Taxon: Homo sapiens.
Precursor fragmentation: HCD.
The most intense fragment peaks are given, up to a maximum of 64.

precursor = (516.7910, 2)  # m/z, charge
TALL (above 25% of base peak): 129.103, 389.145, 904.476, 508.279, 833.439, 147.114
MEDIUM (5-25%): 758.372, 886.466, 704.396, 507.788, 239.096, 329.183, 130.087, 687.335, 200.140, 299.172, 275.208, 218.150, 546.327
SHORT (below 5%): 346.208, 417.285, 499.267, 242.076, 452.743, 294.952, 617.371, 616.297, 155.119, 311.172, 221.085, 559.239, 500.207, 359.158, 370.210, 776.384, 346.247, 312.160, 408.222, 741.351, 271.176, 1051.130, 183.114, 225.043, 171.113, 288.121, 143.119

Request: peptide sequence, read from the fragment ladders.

Since the precursor at m/z 516.7910 has charge 2+, its neutral mass is 1031.567 Da.

The y ladder begins at 19.018 (water plus a proton) and is read from the C-terminus:
y1 147.114: +128.096 = K
y2 275.208: +128.094 = K
y3 346.247: +71.039 = A
y4 417.285: +71.038 = A
y5 546.327: +129.042 = E
y6 617.371: +71.044 = A
y7 704.396: +87.025 = S
y8 833.439: +129.043 = E
y9 904.476: +71.037 = A
Beyond the last y ion, up to the whole peptide (MH+): 128.10 = K

b series, N-terminal residue first, counted from a proton (1.007):
b2 200.140: +199.133 = possibly A + K (order not shown)
b3 329.183: +129.043 = E
b ion 616.297: +287.114 = possibly T + W (order not shown)
b ion 687.335: +71.038 = A
b ion 758.372: +71.037 = A
b ion 886.466: +128.094 = K
From the last b ion to the whole peptide (MH+, less water): 128.10 = K

KAESAEAAKK is the matched peptide, and its calculated mass is 1031.561 Da.

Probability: 0.99
Peak annotations: 129.103 (y(1)-18) | 130.087 (y(1)-17) | 147.114 (y(1)) | 183.114 (b(2)-17) | 200.140 (b(2)) | 271.176 (AAK internal) | 275.208 (y(2)) | 288.121 (AES internal) | 311.172 (b(3)-18) | 312.160 (b(3)-17) | 329.183 (b(3)) | 346.247 (y(3)) | 359.158 (AESA internal) | 408.222 (y(8)-18(2+)) | 417.285 (y(4)) | 452.743 (y(9)(2+)) | 507.788 (parent-18(2+)) | 508.279 (parent-17(2+)) | 546.327 (y(5)) | 616.297 (b(6)) | 617.371 (y(6)) | 687.335 (b(7)) | 704.396 (y(7)) | 741.351 (b(8)-17) | 758.372 (b(8)) | 833.439 (y(8)) | 886.466 (b(9)) | 904.476 (y(9))